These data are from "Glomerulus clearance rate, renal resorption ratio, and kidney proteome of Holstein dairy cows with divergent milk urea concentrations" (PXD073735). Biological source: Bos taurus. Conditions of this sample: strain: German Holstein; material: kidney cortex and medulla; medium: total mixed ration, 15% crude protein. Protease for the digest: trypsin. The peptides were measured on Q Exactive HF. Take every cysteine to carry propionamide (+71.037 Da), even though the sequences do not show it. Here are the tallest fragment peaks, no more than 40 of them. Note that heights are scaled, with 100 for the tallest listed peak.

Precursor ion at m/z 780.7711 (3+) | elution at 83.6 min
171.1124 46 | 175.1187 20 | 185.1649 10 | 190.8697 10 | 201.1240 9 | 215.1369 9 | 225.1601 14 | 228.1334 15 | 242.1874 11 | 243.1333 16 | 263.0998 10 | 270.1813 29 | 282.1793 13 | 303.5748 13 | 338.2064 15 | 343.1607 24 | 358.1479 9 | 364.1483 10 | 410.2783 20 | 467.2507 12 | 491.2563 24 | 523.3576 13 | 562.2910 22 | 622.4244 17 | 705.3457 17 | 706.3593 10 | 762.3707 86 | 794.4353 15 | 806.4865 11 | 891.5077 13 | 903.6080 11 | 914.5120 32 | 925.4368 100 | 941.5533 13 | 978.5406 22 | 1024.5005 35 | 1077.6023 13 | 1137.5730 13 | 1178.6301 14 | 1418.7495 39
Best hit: AVVQDPALKPLALVYGE[+14.0157]ATSQR
Assignment confidence: fairly high
Alternative assignments: none in contention
PTMs: methylation on E17
Theoretical neutral mass: 2339.2849 Da
Mass error: +2.8 ppm
Explained intensity: 66%
Cleavages seen: 13 of 21
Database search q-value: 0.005
Protein match: Carbonic anhydrase (CA2, F1N0H3)
Protein's organism: Bos taurus
Neutral mass: 2339.291 Da
Order not shown by the fragments: A1-V2, Q4-D5, P6-L8, P10-A12, T19-Q21
Peak assignments: 171.11 b2, 175.12 y1, 228.13 int VQ, 242.19 a3, 270.18 b3, 282.18 int PAL, 343.16 int VQD, 364.15 int YGE[+14.0157], 491.26 y4, 562.29 y5, 705.35 y6, 762.37 y7, 794.44 b8, 914.51 y17(2+), 925.44 y8, 1024.50 y9, 1137.57 y10, 1418.75 y13